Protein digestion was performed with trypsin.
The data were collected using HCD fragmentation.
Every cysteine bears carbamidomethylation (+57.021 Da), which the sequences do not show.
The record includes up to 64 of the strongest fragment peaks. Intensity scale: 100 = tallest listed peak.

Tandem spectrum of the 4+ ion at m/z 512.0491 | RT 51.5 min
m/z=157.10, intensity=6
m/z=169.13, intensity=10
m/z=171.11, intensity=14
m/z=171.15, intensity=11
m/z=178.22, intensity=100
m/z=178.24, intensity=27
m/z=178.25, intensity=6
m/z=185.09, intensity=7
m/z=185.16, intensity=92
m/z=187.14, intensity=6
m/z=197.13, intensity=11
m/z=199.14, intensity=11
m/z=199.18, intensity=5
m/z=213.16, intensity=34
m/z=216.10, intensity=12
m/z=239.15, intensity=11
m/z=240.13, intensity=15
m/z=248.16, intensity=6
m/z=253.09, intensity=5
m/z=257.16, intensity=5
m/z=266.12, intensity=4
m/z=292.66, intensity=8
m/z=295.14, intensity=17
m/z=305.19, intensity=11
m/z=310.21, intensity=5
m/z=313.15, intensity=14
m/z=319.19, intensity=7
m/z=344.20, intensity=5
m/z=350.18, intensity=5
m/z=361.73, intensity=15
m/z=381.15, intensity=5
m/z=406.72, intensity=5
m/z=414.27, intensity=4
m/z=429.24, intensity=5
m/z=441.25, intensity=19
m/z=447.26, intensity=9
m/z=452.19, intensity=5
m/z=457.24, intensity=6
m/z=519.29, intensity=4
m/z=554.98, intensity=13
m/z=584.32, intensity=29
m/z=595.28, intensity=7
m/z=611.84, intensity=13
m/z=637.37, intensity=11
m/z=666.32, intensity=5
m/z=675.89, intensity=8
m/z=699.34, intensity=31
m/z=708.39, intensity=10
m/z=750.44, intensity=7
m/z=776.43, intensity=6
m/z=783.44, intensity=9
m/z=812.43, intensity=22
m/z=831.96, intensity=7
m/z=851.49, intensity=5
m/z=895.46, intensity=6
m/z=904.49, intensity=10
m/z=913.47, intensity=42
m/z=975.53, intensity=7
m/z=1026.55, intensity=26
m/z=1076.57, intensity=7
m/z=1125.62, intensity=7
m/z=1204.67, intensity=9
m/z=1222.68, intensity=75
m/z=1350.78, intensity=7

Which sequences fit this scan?
LVVAPSQKPVITIDHQATK
How sure: confident
Competing matches: n/a

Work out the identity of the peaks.
int. PS-CO at 157.10, int. PV-CO at 169.13, int. VA at 171.11, int. VV-CO at 171.15, int. PS at 185.09, a2 at 185.16, int. PV at 197.13, int. VV at 199.14, b2 at 213.16, int. SQ at 216.10, y2 at 248.16, int. DH at 253.09, int. QK at 257.16, int. HQ at 266.12, y5²⁺ at 292.66, int. PSQ-H2O at 295.14, int. PVI at 310.21, int. PSQ at 313.15, int. SQK at 344.20, y6²⁺ at 350.18, int. DHQ at 381.15, y7²⁺ at 406.72, y4-H2O at 429.24, int. PSQK at 441.25, y4 at 447.26, int. DHQA at 452.19, y8²⁺ at 457.24, y15³⁺ at 554.98, y5 at 584.32, y11²⁺ at 611.84, int. PSQKPV at 637.37, y12²⁺ at 675.89, y6 at 699.34, y14²⁺ at 783.44, y7 at 812.43, y15²⁺ at 831.96, y8-H2O at 895.46, y8 at 913.47, y9 at 1026.55, y10 at 1125.62, y11-H2O at 1204.67, y11 at 1222.68, y12 at 1350.78

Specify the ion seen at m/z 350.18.
The signal at m/z 350.18 is annotated y6²⁺: the last 6 residues (DHQATK), charge 2+.